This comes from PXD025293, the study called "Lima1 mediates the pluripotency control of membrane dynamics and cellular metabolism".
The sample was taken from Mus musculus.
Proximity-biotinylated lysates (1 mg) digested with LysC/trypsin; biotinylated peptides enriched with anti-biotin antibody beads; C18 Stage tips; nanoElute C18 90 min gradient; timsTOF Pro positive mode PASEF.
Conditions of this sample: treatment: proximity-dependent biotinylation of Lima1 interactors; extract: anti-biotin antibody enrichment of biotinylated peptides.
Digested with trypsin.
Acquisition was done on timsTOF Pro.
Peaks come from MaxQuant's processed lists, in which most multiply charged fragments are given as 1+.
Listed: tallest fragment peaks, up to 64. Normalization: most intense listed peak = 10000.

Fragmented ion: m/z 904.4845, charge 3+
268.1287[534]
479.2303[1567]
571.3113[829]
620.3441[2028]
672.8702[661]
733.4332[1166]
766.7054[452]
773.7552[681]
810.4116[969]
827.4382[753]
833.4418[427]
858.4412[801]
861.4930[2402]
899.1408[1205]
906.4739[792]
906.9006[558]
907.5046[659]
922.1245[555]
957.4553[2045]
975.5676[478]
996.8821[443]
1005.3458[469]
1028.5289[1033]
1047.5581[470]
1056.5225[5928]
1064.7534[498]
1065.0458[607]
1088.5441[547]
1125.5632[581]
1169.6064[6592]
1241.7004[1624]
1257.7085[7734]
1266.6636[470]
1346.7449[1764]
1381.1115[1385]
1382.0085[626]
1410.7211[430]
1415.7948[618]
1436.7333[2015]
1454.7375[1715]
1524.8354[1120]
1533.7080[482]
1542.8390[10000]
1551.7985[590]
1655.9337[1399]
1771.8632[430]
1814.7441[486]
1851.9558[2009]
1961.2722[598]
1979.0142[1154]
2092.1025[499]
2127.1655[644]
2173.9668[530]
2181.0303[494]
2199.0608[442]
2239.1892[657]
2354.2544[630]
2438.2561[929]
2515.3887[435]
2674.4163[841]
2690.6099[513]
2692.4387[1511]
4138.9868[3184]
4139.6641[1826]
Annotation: 620.3441 y5, 733.4332 y6 +L, 861.4930 y7 +Q, 1257.7085 y10 +PWL, 672.8702 y11(2+) +S, 1542.8390 y13 +PT, 1655.9337 y14 +L, 957.4553 b8, 479.2303 b8(2+), 1056.5225 b9 +V, 1169.6064 b10 +L, 1266.6636 b11 +P, 1454.7375 b13 +TS, 1551.7985 b14 +P, 1979.0142 b17 +WLQ, 2092.1025 b18 +L, 1524.8354 y13-H2O, 1436.7333 b13-H2O, 1028.5289 a9
Proposed peptide: AWRPSPFDVLPTSPWLQLFINAR (confidence 99%)
Formula: C130H191N33O31
Monoisotopic mass: 2710.4384 Da
Error: -2.5 ppm
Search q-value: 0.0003
Species: Mus musculus
Observed mass: 2710.432 Da
Termini: one end was not made by the enzyme